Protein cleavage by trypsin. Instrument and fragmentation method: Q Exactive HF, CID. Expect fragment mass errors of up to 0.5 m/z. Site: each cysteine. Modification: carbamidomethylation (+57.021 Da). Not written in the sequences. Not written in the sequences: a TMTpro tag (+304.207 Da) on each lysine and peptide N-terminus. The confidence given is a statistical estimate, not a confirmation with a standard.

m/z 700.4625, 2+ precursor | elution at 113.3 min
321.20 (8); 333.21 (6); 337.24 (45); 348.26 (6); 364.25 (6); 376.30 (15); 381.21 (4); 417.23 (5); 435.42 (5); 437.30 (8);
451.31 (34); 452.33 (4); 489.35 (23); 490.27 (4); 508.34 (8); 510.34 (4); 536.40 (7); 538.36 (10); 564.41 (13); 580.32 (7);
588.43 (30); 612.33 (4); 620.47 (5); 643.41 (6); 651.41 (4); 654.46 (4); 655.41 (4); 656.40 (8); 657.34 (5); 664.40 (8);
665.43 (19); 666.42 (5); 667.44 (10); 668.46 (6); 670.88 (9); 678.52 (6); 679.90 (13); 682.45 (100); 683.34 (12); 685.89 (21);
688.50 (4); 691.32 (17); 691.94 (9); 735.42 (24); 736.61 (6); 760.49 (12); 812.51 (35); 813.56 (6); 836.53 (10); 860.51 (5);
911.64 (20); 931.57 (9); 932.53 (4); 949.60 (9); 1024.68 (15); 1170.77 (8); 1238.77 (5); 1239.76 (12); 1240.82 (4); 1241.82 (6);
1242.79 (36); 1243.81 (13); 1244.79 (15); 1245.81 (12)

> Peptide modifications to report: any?
No, none.

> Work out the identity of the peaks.
348.26 [a1]; 376.30 [b1]; 451.31 [y1]; 452.33 [y1 M+1]; 489.35 [b2]; 490.27 [b2 M+1]; 564.41 [y2]; 588.43 [b3]; 665.43 [y3]; 666.42 [y3 M+1]; 691.32 [precursor-18^2+]; 735.42 [b4]; 736.61 [b4 M+1]; 812.51 [y4]; 813.56 [y4 M+1]; 836.53 [b5]; 911.64 [y5]; 931.57 [b6-18]; 932.53 [b6-18 M+1]; 949.60 [b6]; 1024.68 [y6]

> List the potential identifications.
#1 ALVFTLK, probability 99%

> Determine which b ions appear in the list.
b1, b2, b3, b4, b5 and b6.

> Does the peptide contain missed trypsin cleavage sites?
There are none.

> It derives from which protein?
Transcription elongation factor A N-terminal and central domain-containing protein 2 (TCEANC2, Q96MN5), residues 177 to 183.

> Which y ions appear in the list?
y1, y2, y3, y4, y5 and y6.